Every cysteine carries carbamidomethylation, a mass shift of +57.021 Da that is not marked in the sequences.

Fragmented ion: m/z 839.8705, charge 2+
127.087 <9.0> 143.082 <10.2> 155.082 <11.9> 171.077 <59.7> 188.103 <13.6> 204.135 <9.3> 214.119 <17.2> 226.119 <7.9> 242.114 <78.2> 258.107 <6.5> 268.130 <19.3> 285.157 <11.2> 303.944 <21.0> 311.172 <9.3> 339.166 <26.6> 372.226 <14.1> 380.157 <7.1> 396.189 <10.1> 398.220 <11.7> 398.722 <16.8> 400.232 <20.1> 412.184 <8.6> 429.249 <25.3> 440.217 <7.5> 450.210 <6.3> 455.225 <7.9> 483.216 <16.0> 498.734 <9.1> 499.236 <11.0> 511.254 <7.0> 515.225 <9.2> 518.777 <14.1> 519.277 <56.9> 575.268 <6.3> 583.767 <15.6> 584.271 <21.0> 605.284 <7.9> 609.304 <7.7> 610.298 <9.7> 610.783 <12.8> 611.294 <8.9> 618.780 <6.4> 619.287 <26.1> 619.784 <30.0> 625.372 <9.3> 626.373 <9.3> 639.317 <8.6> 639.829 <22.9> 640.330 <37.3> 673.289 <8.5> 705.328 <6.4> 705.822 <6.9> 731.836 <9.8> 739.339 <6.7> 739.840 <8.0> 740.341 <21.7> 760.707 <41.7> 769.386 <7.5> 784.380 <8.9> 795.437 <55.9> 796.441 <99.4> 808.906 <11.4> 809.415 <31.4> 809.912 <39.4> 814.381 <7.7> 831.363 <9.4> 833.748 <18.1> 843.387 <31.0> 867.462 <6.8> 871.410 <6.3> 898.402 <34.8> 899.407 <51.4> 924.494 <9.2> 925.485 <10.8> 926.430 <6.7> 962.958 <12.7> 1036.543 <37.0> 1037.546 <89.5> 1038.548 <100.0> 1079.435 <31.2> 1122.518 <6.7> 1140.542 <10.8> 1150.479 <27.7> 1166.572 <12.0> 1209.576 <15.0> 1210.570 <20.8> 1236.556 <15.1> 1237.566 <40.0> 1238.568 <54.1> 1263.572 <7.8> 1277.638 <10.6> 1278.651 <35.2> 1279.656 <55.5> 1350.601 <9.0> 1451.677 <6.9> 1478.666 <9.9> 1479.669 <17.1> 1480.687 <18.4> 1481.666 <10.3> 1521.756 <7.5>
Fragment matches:
* 258.107 = b3
* 400.232 = y3
* 511.254 = b6-H2O
* 639.317 = b8-H2O
* 831.363 = parent-NH3++
* 1079.435 = y10
* 1150.479 = y11
* 1263.572 = y12
* 1350.601 = y13
Rank 1: EGAASLAGSCGCGTPQR - 0.90
Mods: only the fixed ones; Formula: C64H107N23O26S2; Theoretical neutral mass: 1677.7199 Da; Error: +3.9 ppm; Intensity explained: 6%; Bond coverage: 6 of 16; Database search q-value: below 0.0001; Protein match: Formylglycine-generating enzyme (Sumf1, Q8R0F3); Position in protein: 39-55; Precursor neutral mass: 1677.726 Da; Stretches of unproven order: E1-A3, G8-T14, P15-R17

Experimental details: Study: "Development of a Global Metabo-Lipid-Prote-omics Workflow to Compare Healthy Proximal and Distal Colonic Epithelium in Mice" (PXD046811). The sample derives from Mus musculus. For digestion, trypsin was used. Instrument: Q Exactive HF-X; fragmentation: HCD.